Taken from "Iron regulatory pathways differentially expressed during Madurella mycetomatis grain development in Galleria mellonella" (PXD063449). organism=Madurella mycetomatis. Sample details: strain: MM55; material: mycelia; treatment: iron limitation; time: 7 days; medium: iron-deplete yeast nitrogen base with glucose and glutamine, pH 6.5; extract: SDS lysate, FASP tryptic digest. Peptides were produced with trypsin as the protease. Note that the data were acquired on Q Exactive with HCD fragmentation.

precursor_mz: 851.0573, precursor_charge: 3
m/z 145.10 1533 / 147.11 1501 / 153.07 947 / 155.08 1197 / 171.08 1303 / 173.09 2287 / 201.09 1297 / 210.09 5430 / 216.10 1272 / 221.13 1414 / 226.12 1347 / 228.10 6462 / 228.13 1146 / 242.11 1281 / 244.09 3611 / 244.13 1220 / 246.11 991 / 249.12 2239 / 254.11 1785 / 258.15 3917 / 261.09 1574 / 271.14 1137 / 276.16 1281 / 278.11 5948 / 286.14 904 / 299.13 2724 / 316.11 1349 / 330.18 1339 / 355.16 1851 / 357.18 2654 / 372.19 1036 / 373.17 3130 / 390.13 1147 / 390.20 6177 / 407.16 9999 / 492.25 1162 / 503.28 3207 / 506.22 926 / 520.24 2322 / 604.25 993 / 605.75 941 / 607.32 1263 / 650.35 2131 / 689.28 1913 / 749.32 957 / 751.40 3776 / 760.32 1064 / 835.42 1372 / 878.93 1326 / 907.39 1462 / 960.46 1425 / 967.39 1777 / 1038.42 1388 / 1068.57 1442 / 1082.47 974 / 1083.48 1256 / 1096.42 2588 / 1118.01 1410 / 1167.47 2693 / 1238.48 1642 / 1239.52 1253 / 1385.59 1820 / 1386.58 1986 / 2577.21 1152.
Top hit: GSTAAEDYSGGRSEDAFVTFLNEK - confident, 99%
Precursor mass error: -0.4 ppm | Matched intensity: 38% | Bonds covered: 12 of 23 | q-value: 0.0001 | Protein match: protein disulfide-isomerase (MMYC01_203543, A0A175WBI8) | Precursor neutral mass: 2550.150 Da
Ions assigned: y(1) (147.11) | int TAA-18 (226.12) | b(3)-18 (228.10) | int TAA (244.13) | b(3) (246.11) | y(2)-18 (258.15) | y(2) (276.16) | b(4)-18 (299.13) | int AED (316.11) | int LNE (357.18) | y(3)-18 (372.19) | y(3)-17 (373.17) | y(3) (390.20) | y(4) (503.28) | y(5) (650.35) | y(6) (751.40) | y(16)(2+) (878.93) | y(17)(2+) (960.46) | y(9) (1068.57) | y(20)(2+) (1118.01) | b(13) (1239.52)